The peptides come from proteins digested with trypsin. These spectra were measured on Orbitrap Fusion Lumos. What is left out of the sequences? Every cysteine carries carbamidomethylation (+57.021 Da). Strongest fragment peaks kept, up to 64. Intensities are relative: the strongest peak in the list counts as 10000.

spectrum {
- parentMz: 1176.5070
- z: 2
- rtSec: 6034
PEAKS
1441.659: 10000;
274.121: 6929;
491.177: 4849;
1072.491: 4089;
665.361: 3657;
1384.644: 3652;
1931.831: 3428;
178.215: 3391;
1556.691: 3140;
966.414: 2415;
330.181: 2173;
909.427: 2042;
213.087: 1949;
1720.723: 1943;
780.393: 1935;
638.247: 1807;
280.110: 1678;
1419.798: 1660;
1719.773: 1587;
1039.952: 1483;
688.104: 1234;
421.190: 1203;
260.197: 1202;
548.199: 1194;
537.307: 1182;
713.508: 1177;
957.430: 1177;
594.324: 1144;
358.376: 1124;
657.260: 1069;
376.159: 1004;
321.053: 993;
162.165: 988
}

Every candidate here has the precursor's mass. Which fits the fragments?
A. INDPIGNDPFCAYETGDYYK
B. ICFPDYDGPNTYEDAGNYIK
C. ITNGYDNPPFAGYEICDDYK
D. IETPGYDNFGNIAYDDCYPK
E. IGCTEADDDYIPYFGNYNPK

ICFPDYDGPNTYEDAGNYIK, candidate B. The b and y ion matches total 0 for A, 16 for B, 0 for C, 0 for D and 1 for E.

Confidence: firm, 99%
Interpreted peaks:
| m/z | ion |
|---|---|
| 213.087 | int. PD |
| 260.197 | y2 |
| 274.121 | b2 |
| 421.190 | b3 |
| 491.177 | int. PDYD |
| 537.307 | y4 |
| 548.199 | int. PDYDG |
| 594.324 | y5 |
| 665.361 | y6 |
| 780.393 | y7 |
| 909.427 | y8 |
| 966.414 | y17^2 |
| 1039.952 | y18^2 |
| 1072.491 | y9 |
| 1384.644 | y12 |
| 1441.659 | y13 |
| 1556.691 | y14 |
| 1719.773 | y15 |
| 1931.831 | y17 |